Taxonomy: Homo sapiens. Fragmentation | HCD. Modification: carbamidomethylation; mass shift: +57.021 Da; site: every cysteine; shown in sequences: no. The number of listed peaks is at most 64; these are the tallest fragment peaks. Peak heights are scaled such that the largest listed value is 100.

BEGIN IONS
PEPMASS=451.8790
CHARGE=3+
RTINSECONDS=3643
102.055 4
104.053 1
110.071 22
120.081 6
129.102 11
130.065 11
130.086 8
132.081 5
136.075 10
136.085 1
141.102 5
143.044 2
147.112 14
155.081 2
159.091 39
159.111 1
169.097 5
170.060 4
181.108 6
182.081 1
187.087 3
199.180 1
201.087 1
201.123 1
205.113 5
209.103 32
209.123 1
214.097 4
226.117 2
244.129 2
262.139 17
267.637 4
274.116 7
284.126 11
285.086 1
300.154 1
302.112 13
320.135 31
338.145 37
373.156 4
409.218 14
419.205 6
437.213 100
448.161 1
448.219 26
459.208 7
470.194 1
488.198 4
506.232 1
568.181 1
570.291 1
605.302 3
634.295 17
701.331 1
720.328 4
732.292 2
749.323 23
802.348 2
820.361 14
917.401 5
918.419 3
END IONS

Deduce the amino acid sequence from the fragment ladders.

Converting the precursor at m/z 451.8790 (3+) to neutral mass gives 1352.615 Da.

Beginning at water plus a proton (19.018), read the y ions from the C-terminus:
y1 147.112: +128.094 = K
y2 262.139: +115.027 = D
y3 448.219: +186.080 = W
y4 634.295: +186.076 = W
y5 749.323: +115.028 = D
y6 820.361: +71.038 = A
From the final y ion to the whole peptide (MH+): 533.26 = a stretch of undetermined residues

b series, read from the N-terminus, starting from a proton (1.007):
b2 209.103: +208.096 = a gap that fits A + H (order open)
b3 338.145: +129.042 = E
b4 437.213: +99.068 = V
b6 605.302: +168.089 = a gap that fits A + P (order open)
b7 720.328: +115.026 = D

Across the two ladders, b 437.213 to the complement of y 820.361: 97.06 = P

These singly charged ions give only part of the sequence: <gap 208.096>EVPADWWDK.

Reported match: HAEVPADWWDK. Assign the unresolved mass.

208.096 Da is HA, whose residues add up to 208.096.
The peptide's calculated mass is 1352.615 Da.

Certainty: 99%
Marked peaks: 102.055 = imm(E), 110.071 = imm(H), 129.102 = y1-H2O, 130.086 = y1-NH3, 141.102 = int(PA-CO), 147.112 = y1, 159.091 = imm(W), 169.097 = int(PA), 181.108 = a2, 201.087 = int(AE), 209.103 = b2, 244.129 = y2-H2O, 262.139 = y2, 267.637 = b5 2+, 274.116 = int(DW-CO), 300.154 = int(AEV), 302.112 = int(DW), 320.135 = b3-H2O, 338.145 = b3, 409.218 = a4, 419.205 = b4-H2O, 437.213 = b4, 448.219 = y3, 459.208 = y7 2+, 605.302 = b6, 634.295 = y4, 720.328 = b7, 732.292 = y5-NH3, 749.323 = y5, 802.348 = y6-H2O, 820.361 = y6